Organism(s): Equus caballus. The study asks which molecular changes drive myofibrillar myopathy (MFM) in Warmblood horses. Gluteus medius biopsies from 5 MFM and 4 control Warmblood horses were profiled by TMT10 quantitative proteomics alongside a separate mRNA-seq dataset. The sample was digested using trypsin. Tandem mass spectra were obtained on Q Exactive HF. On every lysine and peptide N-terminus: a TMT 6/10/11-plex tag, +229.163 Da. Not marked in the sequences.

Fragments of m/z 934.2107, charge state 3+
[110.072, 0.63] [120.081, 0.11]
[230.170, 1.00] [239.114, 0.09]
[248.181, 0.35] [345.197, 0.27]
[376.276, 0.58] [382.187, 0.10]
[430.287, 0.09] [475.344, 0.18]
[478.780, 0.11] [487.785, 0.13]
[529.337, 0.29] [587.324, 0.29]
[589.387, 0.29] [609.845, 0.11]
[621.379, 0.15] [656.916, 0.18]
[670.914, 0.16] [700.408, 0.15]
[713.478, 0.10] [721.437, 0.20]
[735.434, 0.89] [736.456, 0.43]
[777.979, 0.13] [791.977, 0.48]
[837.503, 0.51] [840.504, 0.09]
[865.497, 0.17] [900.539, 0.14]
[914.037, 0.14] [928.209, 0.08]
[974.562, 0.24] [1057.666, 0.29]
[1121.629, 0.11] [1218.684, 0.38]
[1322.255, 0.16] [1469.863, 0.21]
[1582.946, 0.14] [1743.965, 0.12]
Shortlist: {"DIEIKPSVELPFHTFNVK": 0.99}
PTMs: only the fixed ones | Elemental formula: C123[13C]12H213N26[15N]3O34 | Precursor error: -1.5 ppm | Cleavages seen: 15 of 17 | Species: Equus caballus | Precursor neutral mass: 2799.610 Da
Peaks accounted for:
ion	m/z
intact tag	230.17
b9++	735.43
H immonium	110.07
y1	376.28
y5	837.50
b10++	791.98
y4	736.46
y8	1218.68
b3	587.32
y3	589.39
b5++	529.34
b5	1057.67
b1	345.20
y6	974.56
b9	1469.86
y2	475.34
b8++	670.91
b7++	621.38
b4	700.41
b10	1582.95
b12++	914.04
y6++	487.79
y13	1743.97
F immonium	120.08
y6-H2O++	478.78
y8++	609.85
y7	1121.63
int. IEIK	713.48
int. PFH	382.19
int. HT	239.11
a2	430.29
b11++	840.50
precursor-H2O+++	928.21